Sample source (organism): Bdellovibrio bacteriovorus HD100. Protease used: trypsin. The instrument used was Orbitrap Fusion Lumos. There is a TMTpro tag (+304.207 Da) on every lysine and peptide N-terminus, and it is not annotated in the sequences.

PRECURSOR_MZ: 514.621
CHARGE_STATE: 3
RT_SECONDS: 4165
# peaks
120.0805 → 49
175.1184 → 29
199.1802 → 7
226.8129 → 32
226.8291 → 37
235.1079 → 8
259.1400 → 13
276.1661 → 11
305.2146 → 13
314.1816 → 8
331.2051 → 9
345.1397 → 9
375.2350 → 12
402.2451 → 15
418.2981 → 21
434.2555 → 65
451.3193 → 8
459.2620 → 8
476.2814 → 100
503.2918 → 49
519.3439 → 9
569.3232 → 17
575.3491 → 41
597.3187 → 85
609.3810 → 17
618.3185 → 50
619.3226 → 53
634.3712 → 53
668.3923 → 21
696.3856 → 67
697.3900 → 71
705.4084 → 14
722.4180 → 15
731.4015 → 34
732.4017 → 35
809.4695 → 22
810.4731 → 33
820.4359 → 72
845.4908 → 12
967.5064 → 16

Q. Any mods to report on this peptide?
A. Negative.

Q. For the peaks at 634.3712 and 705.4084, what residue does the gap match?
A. The spacing comes out at 71.0372. That corresponds to alanine (A), residue mass 71.0371.

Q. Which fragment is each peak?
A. 175.1184 [y1], 276.1661 [y2], 375.2350 [y3], 476.2814 [y4], 575.3491 [y5], 722.4180 [y6], 418.2981 [b1], 519.3439 [b2], 634.3712 [b3], 705.4084 [b4], 820.4359 [b5], 967.5064 [b6], 259.1400 [y2-NH3], 120.0805 [imm. F], 305.2146 [whole tag]

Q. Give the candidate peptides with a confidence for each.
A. {"LTDADFVTVTR": 0.99}
Probable co-eluting peptide: EYVLIDTAGVR, 3+, precursor 513.96. Ions: 331.2051 [y3], 402.2451 [y4], 503.2918 [y5], 597.3187 [b2], 618.3185 [y6], 696.3856 [b3], 731.4015 [y7], 809.4695 [b4]